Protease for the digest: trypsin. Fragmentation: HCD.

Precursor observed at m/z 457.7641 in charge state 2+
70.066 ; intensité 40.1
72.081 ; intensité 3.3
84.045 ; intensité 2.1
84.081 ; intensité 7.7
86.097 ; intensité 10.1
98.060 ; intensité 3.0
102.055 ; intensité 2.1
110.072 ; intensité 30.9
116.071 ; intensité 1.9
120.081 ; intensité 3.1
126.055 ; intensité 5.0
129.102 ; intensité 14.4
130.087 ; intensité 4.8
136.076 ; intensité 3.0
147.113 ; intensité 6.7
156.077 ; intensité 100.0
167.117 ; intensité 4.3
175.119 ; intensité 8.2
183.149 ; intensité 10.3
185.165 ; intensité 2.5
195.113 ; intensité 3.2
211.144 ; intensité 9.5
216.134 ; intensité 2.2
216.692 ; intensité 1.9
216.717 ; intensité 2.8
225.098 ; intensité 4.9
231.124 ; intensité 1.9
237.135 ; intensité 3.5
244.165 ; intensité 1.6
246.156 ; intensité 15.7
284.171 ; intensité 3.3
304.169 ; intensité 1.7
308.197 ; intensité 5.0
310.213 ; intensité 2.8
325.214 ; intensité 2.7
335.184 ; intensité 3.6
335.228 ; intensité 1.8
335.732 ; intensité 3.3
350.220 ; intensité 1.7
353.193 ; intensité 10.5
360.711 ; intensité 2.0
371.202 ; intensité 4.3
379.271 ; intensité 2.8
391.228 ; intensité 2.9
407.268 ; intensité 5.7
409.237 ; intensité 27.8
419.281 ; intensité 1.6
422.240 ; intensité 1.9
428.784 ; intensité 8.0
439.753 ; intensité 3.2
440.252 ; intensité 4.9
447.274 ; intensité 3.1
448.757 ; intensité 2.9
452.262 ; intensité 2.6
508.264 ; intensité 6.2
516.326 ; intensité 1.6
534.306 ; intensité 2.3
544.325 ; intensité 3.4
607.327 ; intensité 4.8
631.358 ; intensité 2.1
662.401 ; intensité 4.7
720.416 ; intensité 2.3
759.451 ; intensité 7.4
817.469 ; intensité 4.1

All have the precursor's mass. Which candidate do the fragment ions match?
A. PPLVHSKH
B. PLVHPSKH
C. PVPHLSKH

A
b and y ions matched in the spectrum: 16 for A, 11 for B and 8 for C.

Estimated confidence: high
Peaks accounted for: 70.066 imm P, 72.081 imm V, 84.081 imm K-NH3, 86.097 imm L/I, 110.072 imm H, 156.077 y1, 167.117 a2, 183.149 internal PL-CO, 195.113 b2, 211.144 internal PL, 216.134 internal SK, 225.098 internal HS, 237.135 internal VH, 284.171 y2, 304.169 y5 2+, 308.197 b3, 310.213 internal PLV, 350.220 internal LVH, 353.193 y3-H2O, 360.711 y6 2+, 371.202 y3, 379.271 a4, 407.268 b4, 409.237 y7 2+, 447.274 internal PLVH, 448.757 p-H2O 2+, 452.262 internal VHSK, 508.264 y4, 516.326 a5, 534.306 internal PLVHS, 544.325 b5, 607.327 y5, 631.358 b6, 662.401 internal PLVHSK, 720.416 y6, 759.451 b7, 817.469 y7